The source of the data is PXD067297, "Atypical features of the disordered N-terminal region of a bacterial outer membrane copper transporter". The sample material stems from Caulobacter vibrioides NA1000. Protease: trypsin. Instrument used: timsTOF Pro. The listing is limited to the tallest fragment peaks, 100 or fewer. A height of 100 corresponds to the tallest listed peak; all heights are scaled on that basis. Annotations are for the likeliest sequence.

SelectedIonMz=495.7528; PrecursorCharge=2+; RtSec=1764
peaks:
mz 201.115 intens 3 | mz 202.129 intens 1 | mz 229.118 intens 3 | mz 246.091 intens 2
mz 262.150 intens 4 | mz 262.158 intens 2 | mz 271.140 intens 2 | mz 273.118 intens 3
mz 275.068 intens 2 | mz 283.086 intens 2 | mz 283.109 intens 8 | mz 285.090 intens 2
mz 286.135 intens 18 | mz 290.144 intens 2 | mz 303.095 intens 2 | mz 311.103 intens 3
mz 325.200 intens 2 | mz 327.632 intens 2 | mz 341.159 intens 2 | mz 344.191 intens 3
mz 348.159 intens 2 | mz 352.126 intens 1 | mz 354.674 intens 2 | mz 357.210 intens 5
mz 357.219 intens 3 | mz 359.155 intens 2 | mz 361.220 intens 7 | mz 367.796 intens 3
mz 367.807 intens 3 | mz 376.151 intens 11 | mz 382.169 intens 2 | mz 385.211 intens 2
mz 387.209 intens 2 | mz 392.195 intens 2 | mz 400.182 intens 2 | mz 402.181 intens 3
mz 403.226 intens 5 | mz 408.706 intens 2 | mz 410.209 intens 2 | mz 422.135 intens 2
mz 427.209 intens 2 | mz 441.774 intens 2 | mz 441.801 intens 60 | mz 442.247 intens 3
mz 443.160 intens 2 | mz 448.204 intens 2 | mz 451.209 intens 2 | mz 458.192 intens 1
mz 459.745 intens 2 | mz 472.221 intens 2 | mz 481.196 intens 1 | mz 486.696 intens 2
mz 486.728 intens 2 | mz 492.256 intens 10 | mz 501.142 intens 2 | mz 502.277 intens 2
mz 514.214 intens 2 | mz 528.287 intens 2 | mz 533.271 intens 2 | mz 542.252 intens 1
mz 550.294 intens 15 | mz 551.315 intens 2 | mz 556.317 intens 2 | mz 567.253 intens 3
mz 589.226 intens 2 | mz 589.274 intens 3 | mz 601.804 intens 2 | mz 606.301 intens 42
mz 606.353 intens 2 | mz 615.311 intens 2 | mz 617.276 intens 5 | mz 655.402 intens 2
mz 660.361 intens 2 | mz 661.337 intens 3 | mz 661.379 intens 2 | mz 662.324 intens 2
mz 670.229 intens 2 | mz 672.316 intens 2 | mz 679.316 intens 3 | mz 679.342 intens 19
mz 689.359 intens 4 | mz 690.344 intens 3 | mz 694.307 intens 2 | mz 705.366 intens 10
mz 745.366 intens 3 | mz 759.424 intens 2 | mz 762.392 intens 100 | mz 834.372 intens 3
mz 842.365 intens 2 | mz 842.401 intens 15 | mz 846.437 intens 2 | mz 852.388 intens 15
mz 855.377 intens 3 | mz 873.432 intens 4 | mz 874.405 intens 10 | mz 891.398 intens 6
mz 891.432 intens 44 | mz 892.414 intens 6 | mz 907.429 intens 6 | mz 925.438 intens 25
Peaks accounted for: y2 = 262.150, y3 = 361.220, y4 = 492.256, y5 = 606.301, y6 = 705.366, y7 = 762.392, y8 = 891.432, b2 = 229.118, b3 = 286.135, b4 = 385.211, y3-NH3 = 344.191, y5-NH3 = 589.274, y7-NH3 = 745.366, y8-H2O = 873.432, y8-NH3 = 874.405, a4 = 357.210, internal NM = 246.091, internal GVN = 271.140, internal EGVN = 400.182, internal GVNM = 402.181
Best hit: VEGVNMVSR
Est. probability: 99%
Calculated mass: 989.4964 Da; Matched intensity: 45%; From protein: Large ribosomal subunit protein uL24 (rplX, B8H4E5); Position in protein: 37-45